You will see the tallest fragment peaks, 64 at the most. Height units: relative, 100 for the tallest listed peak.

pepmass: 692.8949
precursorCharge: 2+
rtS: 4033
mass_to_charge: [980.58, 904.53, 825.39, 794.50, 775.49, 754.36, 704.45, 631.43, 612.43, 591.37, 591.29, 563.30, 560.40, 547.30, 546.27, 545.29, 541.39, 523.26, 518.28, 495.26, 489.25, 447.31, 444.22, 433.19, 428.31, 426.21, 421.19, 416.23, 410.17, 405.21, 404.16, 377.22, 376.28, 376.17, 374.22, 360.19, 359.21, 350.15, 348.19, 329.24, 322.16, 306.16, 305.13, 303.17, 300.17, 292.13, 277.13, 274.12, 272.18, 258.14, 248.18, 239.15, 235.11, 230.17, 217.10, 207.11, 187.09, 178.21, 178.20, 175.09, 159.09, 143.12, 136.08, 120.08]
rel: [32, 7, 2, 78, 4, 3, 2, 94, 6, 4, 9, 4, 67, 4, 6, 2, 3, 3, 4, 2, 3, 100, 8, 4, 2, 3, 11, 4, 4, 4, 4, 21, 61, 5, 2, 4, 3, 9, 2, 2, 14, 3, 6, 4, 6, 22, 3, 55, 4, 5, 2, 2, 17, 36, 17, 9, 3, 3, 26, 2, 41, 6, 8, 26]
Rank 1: FSGLWYAIAK[TMT6plex], probability 0.99
Mods: a TMT 6/10/11-plex tag on K10
Elemental formula: C66[13C]4H102N13[15N]O15
Calculated mass: 1383.7754 Da
Precursor error: -0.1 ppm
Backbone bonds with an ion: 8 of 9
Protein match: Retinol-binding protein 4 (Rbp4, Q00724)
Protein positions: 38-47
Measured neutral mass: 1383.775 Da
Order taken from the database: F1-S2
Annotated peaks:
y1 376.28
y2 447.31
y3 560.40
y4 631.43
y5 794.50
y6 980.58
b2 235.11
b3 292.13
b4 405.21
b5 591.29
b6 754.36
b7 825.39
b2-18 217.10
b3-18 274.12
a2 207.11
a4 377.22
a5 563.30
internal SGL 258.14
internal LW-28 272.18
internal LW 300.17
internal WY-28 322.16
internal YAI 348.19
internal WY 350.15
internal WYA 421.19
internal SGLW 444.22
imm. F 120.08
imm. Y 136.08
imm. W 159.09
cleaved tag 230.17

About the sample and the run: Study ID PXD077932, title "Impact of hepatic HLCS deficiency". The sample material stems from Mus musculus. Study of how liver-specific loss of the biotin ligase Hlcs, which removes all biotin-dependent carboxylation, changes the liver proteome. Livers of 24 h fasted Hlcs floxed mice injected with eGFP (control) or iCre virus were pooled in one TMT 10-plex set and fractionated into 24 fractions. Conditions of this sample: run type: fraction series; material: liver; genotype: Hlcs floxed; time: 24 h fasted; tmt mix: eGFP-injected control and iCre-injected Hlcs liver knockout; fraction: 12. Enzyme used for proteolysis: trypsin. Measured on Orbitrap Fusion Lumos (HCD).